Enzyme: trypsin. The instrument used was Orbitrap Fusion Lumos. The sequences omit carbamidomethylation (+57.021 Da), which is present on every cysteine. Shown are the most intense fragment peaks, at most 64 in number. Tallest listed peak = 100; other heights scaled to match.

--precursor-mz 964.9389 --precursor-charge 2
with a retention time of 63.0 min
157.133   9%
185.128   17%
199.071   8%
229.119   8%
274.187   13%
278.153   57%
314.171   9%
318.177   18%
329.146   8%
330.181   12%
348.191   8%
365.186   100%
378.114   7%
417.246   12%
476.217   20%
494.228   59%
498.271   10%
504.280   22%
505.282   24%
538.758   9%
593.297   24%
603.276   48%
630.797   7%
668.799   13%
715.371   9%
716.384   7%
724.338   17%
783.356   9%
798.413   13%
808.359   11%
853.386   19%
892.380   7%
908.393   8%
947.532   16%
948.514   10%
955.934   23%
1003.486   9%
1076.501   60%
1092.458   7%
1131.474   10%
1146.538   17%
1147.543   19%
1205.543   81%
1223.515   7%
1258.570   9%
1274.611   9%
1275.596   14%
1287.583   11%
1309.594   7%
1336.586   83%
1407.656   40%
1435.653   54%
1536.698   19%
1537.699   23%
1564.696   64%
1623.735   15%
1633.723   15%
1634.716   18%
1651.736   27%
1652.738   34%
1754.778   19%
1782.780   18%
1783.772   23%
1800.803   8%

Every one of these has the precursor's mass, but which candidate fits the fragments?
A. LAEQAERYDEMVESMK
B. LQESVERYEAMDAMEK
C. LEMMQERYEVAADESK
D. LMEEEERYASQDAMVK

A

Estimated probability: 99%
Fragment assignments:
- 157.133: a2
- 185.128: b2
- 229.119: internal-VE
- 278.153: y2
- 314.171: b3
- 329.146: internal-AEQ
- 365.186: y3
- 476.217: y4-H2O
- 494.228: y4
- 538.758: b9++
- 593.297: y5
- 603.276: b10++
- 668.799: b11++
- 724.338: y6
- 798.413: b7
- 808.359: y13++
- 853.386: y7
- 908.393: y15++
- 955.934: precursor-H2O++
- 1076.501: b9
- 1131.474: y9
- 1205.543: b10
- 1287.583: y10
- 1336.586: b11
- 1407.656: a12
- 1435.653: b12
- 1536.698: a13
- 1537.699: a13 M+1
- 1564.696: b13
- 1623.735: a14
- 1633.723: b14-H2O
- 1634.716: b14-NH3
- 1651.736: b14
- 1652.738: b14 M+1
- 1754.778: a15
- 1782.780: b15
- 1783.772: b15 M+1